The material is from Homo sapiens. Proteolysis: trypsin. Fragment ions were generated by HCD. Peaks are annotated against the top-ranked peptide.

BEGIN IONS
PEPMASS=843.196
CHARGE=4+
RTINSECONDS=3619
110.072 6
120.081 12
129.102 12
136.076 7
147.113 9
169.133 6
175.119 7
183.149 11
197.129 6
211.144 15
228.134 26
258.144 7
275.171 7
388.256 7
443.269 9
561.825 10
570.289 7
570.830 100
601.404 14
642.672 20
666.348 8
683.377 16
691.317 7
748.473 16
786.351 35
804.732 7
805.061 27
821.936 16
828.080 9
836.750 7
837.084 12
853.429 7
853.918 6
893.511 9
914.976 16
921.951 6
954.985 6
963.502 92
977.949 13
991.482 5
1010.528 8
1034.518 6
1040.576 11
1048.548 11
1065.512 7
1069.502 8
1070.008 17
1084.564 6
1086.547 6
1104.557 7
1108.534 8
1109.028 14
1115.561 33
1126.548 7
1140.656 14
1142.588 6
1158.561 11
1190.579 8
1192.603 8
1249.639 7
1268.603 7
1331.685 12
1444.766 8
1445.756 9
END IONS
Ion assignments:
110.072,immonium H
120.081,immonium F
175.119,y1
183.149,internal-IP-28
211.144,internal-IP
228.134,b2
258.144,internal-EK
443.269,y7^2
561.825,y10-18^2
570.830,y10^2
601.404,y5
642.672,y17^3
666.348,b12^2
748.473,y6
821.936,y15^2
914.976,y16^2
954.985,y17-17^2
963.502,y17^2
1010.528,y27^3
1084.564,y19^2
1115.561,b20^2
1140.656,y10
1192.603,b22^2
1331.685,b12
1444.766,b13
1445.756,b13 13C
Proposed sequence: LNLGAFEKLTDEIPWGSSRDPGTHFSLILR 90%
Chemical formula: C153H237N41O45; Calculated monoisotopic mass: 3368.7517 Da; Protein: Signal-transducing adaptor protein 2 (STAP2, Q9UGK3); Neutral mass: 3368.755 Da